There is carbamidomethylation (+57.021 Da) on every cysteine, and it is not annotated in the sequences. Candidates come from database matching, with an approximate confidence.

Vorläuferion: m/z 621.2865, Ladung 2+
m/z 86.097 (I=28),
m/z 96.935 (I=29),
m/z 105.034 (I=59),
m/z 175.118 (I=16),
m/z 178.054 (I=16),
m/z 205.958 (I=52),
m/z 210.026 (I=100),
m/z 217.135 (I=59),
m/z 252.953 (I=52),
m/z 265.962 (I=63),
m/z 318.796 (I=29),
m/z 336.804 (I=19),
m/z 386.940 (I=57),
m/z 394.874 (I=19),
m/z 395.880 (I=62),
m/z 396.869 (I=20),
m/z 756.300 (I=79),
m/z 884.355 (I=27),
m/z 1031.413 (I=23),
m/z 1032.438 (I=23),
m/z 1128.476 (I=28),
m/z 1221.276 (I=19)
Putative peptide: IPFQGYDMDR
Posterior probability: 99%
Competing matches: none
Calculated mass: 1240.5547 Da; Mass error: +3.0 ppm; Backbone bonds with an ion: 5 of 9; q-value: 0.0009
Assignments: 86.097 is L/I immonium, 175.118 is y(1), 756.300 is y(6), 884.355 is y(7), 1031.413 is y(8), 1128.476 is y(9)

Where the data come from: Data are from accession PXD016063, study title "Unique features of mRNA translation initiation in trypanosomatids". The study covers Leishmania tarentolae and Trypanosoma cruzi strain CL Brener. The proteins had been digested by trypsin. Analysis was carried out on Q Exactive.